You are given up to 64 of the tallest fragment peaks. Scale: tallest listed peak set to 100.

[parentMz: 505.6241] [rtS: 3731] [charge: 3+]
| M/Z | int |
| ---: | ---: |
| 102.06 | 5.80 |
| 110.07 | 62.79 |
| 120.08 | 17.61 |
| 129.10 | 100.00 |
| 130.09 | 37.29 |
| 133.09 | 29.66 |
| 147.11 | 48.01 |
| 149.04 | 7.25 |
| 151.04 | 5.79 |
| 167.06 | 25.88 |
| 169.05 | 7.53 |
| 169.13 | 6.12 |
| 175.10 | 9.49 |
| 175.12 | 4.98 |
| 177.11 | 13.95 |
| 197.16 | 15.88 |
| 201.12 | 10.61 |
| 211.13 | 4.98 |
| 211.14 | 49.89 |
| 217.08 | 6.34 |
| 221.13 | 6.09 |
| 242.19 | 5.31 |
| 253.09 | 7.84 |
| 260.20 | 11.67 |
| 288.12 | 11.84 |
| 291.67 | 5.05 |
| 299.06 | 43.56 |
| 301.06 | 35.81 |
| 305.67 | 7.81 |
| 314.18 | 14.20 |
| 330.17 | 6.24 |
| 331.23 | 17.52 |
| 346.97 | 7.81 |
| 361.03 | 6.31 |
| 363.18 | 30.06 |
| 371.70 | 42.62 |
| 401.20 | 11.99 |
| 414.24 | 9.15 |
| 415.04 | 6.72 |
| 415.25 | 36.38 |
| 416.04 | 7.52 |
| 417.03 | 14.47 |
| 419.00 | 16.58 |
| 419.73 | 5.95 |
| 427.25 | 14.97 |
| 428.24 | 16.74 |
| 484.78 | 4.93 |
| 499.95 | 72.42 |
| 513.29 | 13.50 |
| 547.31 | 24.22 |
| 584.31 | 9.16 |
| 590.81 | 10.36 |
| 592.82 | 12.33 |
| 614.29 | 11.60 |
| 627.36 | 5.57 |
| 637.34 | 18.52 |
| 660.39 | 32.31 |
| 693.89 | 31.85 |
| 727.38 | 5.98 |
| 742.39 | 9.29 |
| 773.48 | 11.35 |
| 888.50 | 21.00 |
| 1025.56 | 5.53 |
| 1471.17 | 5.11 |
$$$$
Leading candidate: KLTFHDILTDALK [high, 99%]
Mods: none; Chemical formula: C70H115N17O20; Monoisotopic mass: 1513.8504 Da; Share of listed intensity explained: 62%; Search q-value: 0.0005; Taxon: Bacillus subtilis
Peak labels: H immonium 110.07, F immonium 120.08, y1-H2O 129.10, y1-NH3 130.09, y1 147.11, int TD 217.08, b2 242.19, int HD 253.09, y2 260.20, int TDA 288.12, b5-NH3²⁺ 305.67, b5²⁺ 314.18, int LTD 330.17, y3 331.23, b6-NH3²⁺ 363.18, b6²⁺ 371.70, int LTDA 401.20, b7-NH3²⁺ 419.73, b7²⁺ 428.24, b8²⁺ 484.78, precursor-NH3³⁺ 499.95, y9²⁺ 513.29, y5 547.31, b10-NH3²⁺ 584.31, b10²⁺ 592.82, b5 627.36, y11²⁺ 637.34, y6 660.39, y12²⁺ 693.89, b6 742.39, y7 773.48, y8 888.50, y9 1025.56

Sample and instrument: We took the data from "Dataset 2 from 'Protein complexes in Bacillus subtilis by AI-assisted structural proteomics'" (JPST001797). This one is from Bacillus subtilis subsp. subtilis str. 168. The sample: strain: 168; material: cell debris (insoluble fraction); treatment: in-cell crosslinking with DSSO; fraction: SCX 14. Digestion was done with trypsin. MS/MS acquired on Q Exactive HF.